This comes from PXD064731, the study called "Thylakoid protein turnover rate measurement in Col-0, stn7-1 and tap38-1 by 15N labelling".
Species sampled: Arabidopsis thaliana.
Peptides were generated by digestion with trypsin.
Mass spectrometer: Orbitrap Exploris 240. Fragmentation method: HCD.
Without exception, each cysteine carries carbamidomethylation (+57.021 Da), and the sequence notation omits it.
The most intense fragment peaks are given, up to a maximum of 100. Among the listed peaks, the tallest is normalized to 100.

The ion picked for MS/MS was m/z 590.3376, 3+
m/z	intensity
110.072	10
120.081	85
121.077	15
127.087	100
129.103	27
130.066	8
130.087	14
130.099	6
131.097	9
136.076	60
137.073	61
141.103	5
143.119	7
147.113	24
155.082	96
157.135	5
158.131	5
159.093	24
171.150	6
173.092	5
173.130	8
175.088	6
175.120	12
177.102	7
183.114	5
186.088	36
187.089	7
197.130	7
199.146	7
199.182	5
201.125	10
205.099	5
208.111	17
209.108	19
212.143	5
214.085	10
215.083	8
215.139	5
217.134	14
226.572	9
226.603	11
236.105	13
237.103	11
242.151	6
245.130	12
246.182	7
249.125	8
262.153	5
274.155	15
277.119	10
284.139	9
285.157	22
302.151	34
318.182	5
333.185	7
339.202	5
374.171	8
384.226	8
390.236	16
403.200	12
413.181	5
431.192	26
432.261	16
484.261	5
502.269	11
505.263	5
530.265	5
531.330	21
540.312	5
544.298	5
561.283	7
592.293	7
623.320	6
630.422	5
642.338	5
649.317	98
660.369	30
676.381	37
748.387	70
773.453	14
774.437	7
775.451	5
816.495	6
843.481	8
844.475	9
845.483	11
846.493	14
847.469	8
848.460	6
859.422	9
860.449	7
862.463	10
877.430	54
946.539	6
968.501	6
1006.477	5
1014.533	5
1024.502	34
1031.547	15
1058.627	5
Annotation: 175.12 = y1+ | 262.15 = y2+ | 333.19 = y3+ | 432.26 = y4+ | 531.33 = y5+ | 660.37 = y6+ | 773.45 = y7+ | 1031.55 = y10+ | 186.09 = b2+ | 285.16 = b3+ | 384.23 = b4+ | 1014.53 = y10-NH3+
Possible peptides: {"ANVVVAALGNSLEVVASR": "90%"}
Modifications: none
Theoretical neutral mass: 1767.9843 Da
Precursor mass error: +3.8 ppm
Backbone bonds with an ion: 11 of 17
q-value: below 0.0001